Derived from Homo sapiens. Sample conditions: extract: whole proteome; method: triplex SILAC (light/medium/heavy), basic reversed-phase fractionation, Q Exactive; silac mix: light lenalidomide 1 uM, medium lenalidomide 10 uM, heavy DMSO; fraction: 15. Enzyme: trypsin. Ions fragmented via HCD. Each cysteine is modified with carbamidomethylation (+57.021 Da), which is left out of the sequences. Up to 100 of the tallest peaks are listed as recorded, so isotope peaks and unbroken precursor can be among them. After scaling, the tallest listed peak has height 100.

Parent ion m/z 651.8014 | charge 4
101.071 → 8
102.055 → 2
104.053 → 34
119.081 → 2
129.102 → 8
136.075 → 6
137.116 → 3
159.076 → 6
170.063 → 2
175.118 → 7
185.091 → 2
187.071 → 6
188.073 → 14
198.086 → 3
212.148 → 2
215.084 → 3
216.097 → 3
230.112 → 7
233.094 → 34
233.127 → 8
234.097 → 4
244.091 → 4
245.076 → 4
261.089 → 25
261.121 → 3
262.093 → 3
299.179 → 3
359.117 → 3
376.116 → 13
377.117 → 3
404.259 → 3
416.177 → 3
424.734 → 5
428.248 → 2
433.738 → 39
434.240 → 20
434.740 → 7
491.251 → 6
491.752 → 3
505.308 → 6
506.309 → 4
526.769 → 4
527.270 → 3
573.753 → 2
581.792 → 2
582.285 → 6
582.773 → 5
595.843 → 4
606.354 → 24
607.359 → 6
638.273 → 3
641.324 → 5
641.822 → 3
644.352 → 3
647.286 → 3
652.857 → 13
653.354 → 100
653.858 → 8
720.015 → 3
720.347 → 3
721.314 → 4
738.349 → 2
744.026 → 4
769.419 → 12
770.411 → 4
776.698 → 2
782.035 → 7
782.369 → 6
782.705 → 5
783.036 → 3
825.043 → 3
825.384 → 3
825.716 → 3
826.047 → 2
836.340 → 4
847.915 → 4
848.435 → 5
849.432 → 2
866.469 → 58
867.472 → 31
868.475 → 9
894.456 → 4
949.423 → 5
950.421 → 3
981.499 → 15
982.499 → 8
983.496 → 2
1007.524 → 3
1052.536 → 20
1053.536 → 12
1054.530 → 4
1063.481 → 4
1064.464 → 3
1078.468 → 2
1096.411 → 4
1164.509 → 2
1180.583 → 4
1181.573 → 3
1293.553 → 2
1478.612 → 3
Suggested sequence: MEDAGDYKADINTQADPYTTTKR - very high
Modified residues: none
Calculated mass: 2603.1810 Da
Intensity explained: 69%
From protein: SLAM family member 5 (CD84, Q9UIB8)
Species: Homo sapiens
Neutral mass: 2603.176 Da
Peaks accounted for:
| m/z | ion |
|---|---|
| 866.469 | y7 |
| 433.738 | y7(2+) |
| 104.053 | Imm-M |
| 233.094 | a2 |
| 867.472 | y7 isotope |
| 261.089 | b2 |
| 606.354 | y5 |
| 434.240 | y7(2+) isotope |
| 1052.536 | y9 |
| 981.499 | y8 |
| 376.116 | b3 |
| 1053.536 | y9 isotope |
| 769.419 | y6 |
| 868.475 | y7 2nd isotope |
| 101.071 | Imm-Q |
| 982.499 | y8 isotope |
| 233.127 | int(PY-CO) |
| 434.740 | y7(2+) 2nd isotope |
| 782.035 | y21(3+) |
| 230.112 | int(TQ) |
| 175.118 | y1 |
| 607.359 | y5 isotope |
| 159.076 | int(DA-CO) |
| 136.075 | Imm-Y |
| 782.369 | y21(3+) isotope |
| 582.285 | y10-NH3(2+) |
| 491.251 | y8(2+) |
| 187.071 | int(DA) |
| 505.308 | y4 |
| 782.705 | y21(3+) 2nd isotope |
| 641.324 | y11(2+) |
| 424.734 | y7-H2O(2+) |
| 1180.583 | y10 |
| 847.915 | y15(2+) |
| 526.769 | y9(2+) |
| 245.076 | int(ED) |
| 506.309 | y4 isotope |
| 234.097 | a2 isotope |
| 244.091 | int(DAG) |
| 1096.411 | b10 |
| 720.347 | y19(3+) isotope |
| 261.121 | int(PY) |
| 262.093 | b2 isotope |
| 720.015 | y19(3+) |
| 404.259 | y3 |
| 527.270 | y9(2+) isotope |
| 641.822 | y11(2+) isotope |
| 198.086 | int(NT-H2O) |
| 491.752 | y8(2+) isotope |
| 416.177 | int(TQAD) |
| 359.117 | int(DAGD) |
| 783.036 | y21(3+) 3rd isotope |
| 825.043 | y22(3+) |
| 216.097 | int(NT) |
| 377.117 | b3 isotope |
| 825.384 | y22(3+) isotope |
| 825.716 | y22(3+) 2nd isotope |
| 983.496 | y8 2nd isotope |
| 581.792 | y10-H2O(2+) |
| 428.248 | int(KADI) |
| 102.055 | Imm-E |
| 826.047 | y22(3+) 3rd isotope |